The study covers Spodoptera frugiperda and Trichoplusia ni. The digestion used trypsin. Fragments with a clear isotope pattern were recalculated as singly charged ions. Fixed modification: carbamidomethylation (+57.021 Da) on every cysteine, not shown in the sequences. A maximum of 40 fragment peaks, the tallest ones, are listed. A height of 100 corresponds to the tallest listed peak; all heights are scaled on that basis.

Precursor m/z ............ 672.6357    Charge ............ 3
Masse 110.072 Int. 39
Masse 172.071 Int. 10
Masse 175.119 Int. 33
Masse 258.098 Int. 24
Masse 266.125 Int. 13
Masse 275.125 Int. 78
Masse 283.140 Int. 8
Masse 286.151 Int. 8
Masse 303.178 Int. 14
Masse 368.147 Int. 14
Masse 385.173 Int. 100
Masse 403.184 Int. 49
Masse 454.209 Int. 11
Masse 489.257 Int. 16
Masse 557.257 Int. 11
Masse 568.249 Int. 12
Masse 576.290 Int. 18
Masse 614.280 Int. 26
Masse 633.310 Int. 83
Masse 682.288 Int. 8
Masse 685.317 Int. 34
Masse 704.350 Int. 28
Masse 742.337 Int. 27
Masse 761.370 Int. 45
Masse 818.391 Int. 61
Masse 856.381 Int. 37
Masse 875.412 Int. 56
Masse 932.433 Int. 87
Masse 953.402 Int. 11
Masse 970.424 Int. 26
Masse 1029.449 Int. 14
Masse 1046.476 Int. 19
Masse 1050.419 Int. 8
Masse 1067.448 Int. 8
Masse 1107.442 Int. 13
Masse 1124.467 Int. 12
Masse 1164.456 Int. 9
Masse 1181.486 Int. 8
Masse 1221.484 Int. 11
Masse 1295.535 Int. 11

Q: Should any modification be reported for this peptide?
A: Modifications to report: none.

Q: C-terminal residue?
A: Arginine, R.

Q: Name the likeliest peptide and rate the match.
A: HHQPGGAGNNNGGGGAGSWQR (0.99)

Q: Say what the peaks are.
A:
y(1): 175.119
y(2): 303.178
y(3): 489.257
y(4): 576.290
y(5): 633.310
y(6): 704.350
y(7): 761.370
y(8): 818.391
y(9): 875.412
y(10): 932.433
y(11): 1046.476
b(2): 275.125
b(3): 403.184
b(5): 557.257
b(6): 614.280
b(7): 685.317
b(8): 742.337
b(9): 856.381
b(10): 970.424
y(2)-NH3: 286.151
y(11)-NH3: 1029.449
b(3)-H2O: 385.173
b(10)-NH3: 953.402
b(11)-NH3: 1067.448
b(12)-NH3: 1124.467
b(13)-NH3: 1181.486
b(15)-NH3: 1295.535
int(GN): 172.071
int(HQ): 266.125
int(QPG): 283.140
imm. H: 110.072

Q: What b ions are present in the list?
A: b2, b3, b5, b6, b7, b8, b9 and b10.

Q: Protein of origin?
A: Heterogeneous nuclear ribonucleoprotein U-like protein 1 isoform X1 (LOC118276712, A0A9R0DYA4, Spodoptera frugiperda), residues 1101 to 1121.

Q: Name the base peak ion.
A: m/z 385.173 is assigned as b(3)-H2O, that is, the first 3 residues (HHQ), charge 1+ after loss of water.